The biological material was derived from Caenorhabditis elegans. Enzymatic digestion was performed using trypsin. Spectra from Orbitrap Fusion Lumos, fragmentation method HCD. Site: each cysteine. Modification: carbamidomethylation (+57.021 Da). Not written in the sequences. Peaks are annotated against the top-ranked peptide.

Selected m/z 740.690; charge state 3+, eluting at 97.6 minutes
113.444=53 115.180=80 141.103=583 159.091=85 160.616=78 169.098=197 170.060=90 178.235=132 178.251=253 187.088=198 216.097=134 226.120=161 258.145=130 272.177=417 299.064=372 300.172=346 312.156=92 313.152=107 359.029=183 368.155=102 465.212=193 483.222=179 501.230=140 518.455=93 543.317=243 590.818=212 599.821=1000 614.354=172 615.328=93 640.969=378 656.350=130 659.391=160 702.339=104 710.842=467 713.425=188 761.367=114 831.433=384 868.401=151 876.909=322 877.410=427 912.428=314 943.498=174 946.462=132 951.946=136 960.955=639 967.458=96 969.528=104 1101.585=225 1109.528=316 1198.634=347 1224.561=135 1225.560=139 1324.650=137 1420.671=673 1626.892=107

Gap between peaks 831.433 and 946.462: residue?
The gap equals 115.029 and corresponds to aspartate (D), which has a residue mass of 115.027.

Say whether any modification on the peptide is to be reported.
No, nothing to report.

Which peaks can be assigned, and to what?
659.391 → y5
831.433 → y7
946.462 → y8
1109.528 → y9
1224.561 → y10
1420.671 → y12
710.842 → y12++
761.367 → y13++
876.909 → y16++
912.428 → y17++
960.955 → y18++
640.969 → y18+++
300.172 → b2
258.145 → y2-H2O
868.401 → y16-NH3++
951.946 → y18-H2O++
272.177 → a2
141.103 → internal PA-CO
169.098 → internal PA
216.097 → internal AGS
226.120 → internal PAG
312.156 → internal PVD
313.152 → internal PAGS
501.230 → internal PAGSST
159.091 → W immonium
877.410 → y16++ 13C
1225.560 → y10 13C

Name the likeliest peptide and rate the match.
LWPAGSSTPVDYDGDRNLEK [firm, 99%]
Probably mixed in: LGIPGTTEVAPVAEK/2 at m/z 741.41, with y5 543.317, y6 614.354, y7 713.425, y11 1101.585, y12 1198.634